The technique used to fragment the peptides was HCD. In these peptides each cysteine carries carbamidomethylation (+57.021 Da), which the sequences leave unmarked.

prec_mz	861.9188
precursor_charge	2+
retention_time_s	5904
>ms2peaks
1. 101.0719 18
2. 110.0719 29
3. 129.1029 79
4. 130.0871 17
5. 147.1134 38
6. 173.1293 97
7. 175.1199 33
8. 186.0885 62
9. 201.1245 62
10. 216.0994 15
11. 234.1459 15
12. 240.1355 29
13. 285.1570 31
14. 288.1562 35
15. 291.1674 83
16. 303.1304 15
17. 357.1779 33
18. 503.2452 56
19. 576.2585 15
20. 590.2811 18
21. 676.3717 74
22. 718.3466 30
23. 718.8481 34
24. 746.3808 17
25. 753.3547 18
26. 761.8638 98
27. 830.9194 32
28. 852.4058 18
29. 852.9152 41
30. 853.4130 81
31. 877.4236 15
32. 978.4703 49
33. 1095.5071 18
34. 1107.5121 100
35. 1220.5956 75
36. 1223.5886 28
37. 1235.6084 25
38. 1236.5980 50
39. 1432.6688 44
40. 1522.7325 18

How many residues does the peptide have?
Residue count: 16.

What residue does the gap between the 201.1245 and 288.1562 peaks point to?
Peak-to-peak difference 87.0317; matches serine (S), residue mass 87.0320.

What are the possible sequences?
1. SLSSQIETMRSPDGSK: very strong, 99%

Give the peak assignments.
- imm. Q, 101.0719
- y1-H2O, 129.1029
- y1-NH3, 130.0871
- y1, 147.1134
- a2, 173.1293
- b2, 201.1245
- internal SQ, 216.0994
- y2, 234.1459
- b3, 288.1562
- y3, 291.1674
- internal SSQ, 303.1304
- b4-H2O, 357.1779
- b5, 503.2452
- y6, 590.2811
- y13++, 718.3466
- y13++ isotope, 718.8481
- y7, 746.3808
- y14-NH3++, 753.3547
- y14++, 761.8638
- prec-H2O++, 852.9152
- prec-NH3++, 853.4130
- y8, 877.4236
- y9, 978.4703
- y10, 1107.5121
- b11, 1220.5956
- b13, 1432.6688
- y14, 1522.7325

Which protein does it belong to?
Collagen alpha-2(V) chain (COL5A2, P05997), residues 1274 to 1289.